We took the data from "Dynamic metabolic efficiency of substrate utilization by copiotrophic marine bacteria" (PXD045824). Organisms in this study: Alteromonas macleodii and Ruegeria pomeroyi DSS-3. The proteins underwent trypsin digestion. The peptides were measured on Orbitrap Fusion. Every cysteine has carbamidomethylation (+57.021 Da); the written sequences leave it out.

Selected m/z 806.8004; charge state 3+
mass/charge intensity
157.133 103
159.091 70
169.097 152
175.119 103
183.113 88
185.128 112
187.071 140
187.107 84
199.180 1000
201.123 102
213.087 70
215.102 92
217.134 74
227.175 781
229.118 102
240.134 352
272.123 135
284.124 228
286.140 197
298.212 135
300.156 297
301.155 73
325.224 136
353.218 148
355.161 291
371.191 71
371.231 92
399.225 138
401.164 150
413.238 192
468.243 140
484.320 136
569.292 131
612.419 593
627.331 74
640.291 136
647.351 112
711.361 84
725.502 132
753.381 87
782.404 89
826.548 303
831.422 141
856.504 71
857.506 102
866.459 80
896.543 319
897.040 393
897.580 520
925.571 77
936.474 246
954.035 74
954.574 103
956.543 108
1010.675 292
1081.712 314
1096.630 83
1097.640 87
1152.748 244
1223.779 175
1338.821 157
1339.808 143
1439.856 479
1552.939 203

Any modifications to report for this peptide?
No reportable modification.

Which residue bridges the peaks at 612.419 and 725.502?
The spacing comes out at 113.083. That corresponds to leucine or isoleucine (L/I), residue mass 113.084.

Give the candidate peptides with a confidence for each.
{"LLADVDPAAITDAAALATLPVLRK": "high"}

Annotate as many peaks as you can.
199.180 a2, 227.175 b2, 612.419 y5, 897.580 y8, 1439.856 y14, 897.040 y18++ iso1, 240.134 PAA internal, 896.543 y18++, 1081.712 y10, 826.548 y7, 300.156 LAD internal, 1010.675 y9, 355.161 DPAA internal, 1152.748 y11, 284.124 DPA internal, 1552.939 y15, 286.140 ADV internal, 413.238 b4, 1223.779 y12, 1338.821 y13, 169.097 PA internal, 401.164 ADVD internal, 353.218 PAAI internal, 187.071 AD internal, 399.225 LADV internal, 298.212 b3, 725.502 y6, 569.292 PAAITD internal, 185.128 LA internal, 157.133 LA-CO internal, 215.102 DV internal, 187.107 DV-CO internal, 1096.630 y22++, 866.459 b9, 627.331 b6, 213.087 DP internal

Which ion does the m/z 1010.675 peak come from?
Peak m/z 1010.675 -> y9: the last 9 residues (LATLPVLRK), charge 1+.

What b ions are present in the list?
b2, b3, b4, b6 and b9.

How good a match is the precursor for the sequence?
theoretical_mz=806.8037; error=-4.1 ppm.